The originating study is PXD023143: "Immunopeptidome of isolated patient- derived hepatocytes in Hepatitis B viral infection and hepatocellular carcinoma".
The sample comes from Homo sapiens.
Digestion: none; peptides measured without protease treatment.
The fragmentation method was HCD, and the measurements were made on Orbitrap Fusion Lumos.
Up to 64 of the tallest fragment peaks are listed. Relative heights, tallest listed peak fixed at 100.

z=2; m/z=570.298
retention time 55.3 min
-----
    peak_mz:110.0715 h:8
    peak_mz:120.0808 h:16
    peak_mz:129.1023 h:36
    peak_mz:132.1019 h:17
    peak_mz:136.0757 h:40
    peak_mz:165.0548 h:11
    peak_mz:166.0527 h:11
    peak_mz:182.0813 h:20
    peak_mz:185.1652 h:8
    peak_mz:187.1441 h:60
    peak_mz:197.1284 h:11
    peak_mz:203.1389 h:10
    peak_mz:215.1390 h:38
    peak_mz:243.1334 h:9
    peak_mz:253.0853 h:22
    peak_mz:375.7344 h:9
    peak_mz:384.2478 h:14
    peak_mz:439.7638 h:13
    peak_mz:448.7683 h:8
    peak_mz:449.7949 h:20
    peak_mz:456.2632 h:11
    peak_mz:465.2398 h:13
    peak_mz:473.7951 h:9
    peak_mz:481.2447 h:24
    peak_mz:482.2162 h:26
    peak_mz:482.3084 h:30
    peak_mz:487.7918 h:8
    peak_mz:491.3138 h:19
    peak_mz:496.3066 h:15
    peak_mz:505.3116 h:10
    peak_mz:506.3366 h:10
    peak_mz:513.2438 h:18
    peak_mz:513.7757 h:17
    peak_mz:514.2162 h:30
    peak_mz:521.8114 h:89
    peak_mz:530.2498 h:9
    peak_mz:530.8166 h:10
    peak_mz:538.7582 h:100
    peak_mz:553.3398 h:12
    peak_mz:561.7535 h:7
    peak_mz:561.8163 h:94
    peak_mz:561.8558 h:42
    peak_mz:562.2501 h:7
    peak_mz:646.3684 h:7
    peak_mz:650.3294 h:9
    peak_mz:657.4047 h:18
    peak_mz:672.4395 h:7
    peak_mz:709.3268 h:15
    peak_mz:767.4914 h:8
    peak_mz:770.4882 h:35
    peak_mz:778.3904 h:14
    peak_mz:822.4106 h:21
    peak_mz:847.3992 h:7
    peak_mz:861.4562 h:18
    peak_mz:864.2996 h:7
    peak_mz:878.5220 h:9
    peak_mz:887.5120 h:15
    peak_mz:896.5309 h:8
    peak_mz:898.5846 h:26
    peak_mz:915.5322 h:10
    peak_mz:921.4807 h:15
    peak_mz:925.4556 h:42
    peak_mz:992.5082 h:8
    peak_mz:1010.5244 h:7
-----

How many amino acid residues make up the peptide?
9 amino acid residues.

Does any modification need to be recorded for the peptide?
Yes - oxidation on M9.

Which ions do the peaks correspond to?
- F immonium, 120.0808
- y1+, 166.0527
- a2+, 187.1441
- b2-H2O+, 197.1284
- b2+, 215.1390
- y2+, 253.0853
- b5+, 646.3684
- y5+, 650.3294
- y6+, 778.3904
- y7-CH4SO+, 861.4562
- b7+, 887.5120
- y7+, 925.4556

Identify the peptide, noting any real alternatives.
- TLFQRLQSM[Oxidation] (confidence 99%)

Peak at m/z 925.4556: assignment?
The m/z 925.4556 peak is y7+, meaning the last 7 residues (FQRLQSM), charge 1+.

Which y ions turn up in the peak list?
y1, y2, y5, y6 and y7.